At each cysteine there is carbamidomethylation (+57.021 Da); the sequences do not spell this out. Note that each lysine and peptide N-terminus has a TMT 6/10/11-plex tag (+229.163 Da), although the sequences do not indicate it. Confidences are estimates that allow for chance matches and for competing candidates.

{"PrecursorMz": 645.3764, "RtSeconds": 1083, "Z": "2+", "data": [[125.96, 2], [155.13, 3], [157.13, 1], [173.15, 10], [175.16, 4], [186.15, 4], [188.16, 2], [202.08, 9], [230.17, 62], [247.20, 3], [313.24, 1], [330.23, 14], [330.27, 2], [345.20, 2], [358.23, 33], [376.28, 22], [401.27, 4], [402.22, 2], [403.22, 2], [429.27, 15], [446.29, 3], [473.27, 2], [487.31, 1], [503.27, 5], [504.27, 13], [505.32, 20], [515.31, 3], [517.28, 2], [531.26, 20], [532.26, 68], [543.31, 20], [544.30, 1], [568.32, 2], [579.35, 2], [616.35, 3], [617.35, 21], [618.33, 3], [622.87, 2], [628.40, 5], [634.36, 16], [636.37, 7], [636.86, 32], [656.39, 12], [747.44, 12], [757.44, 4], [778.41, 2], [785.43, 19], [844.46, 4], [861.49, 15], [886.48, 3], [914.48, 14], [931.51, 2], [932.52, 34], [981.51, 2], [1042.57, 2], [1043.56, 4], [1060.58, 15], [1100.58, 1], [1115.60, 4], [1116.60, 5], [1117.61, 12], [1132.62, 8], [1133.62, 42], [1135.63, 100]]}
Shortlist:
1. QANLEEK 0.99
Molecular formula: C50[13C]8H98N12[15N]2O18
Calculated mass: 1288.7393 Da
Error: -0.8 ppm
Cleavages seen: 6 of 6
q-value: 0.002
Neutral mass: 1288.738 Da
Termini: one end was not made by the enzyme
Peaks accounted for:
y1+: 376.28
y2+: 505.32
y3+: 634.36
y4+: 747.44
y5+: 861.49
y6+: 932.52
b1+: 358.23
b2+: 429.27
b3+: 543.31
b4+: 656.39
b5+: 785.43
b6+: 914.48
y2-H2O+: 487.31
y3-H2O+: 616.35
y5-NH3+: 844.46
a1+: 330.23
a2+: 401.27
a3+: 515.31
a4+: 628.40
a5+: 757.44
a6+: 886.48
prec-H2O++: 636.37
prec-NH3++: 636.86
intact tag: 230.17

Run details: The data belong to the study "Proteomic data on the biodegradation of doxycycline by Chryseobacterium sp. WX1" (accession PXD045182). The sample derives from Chryseobacterium sp. P567. Experimental condition: strain: WX1; material: cells; time: 24 h; medium: doxycycline degradation medium. The proteins were cleaved with trypsin. Instrument: Orbitrap Exploris 480 (fragmentation by HCD).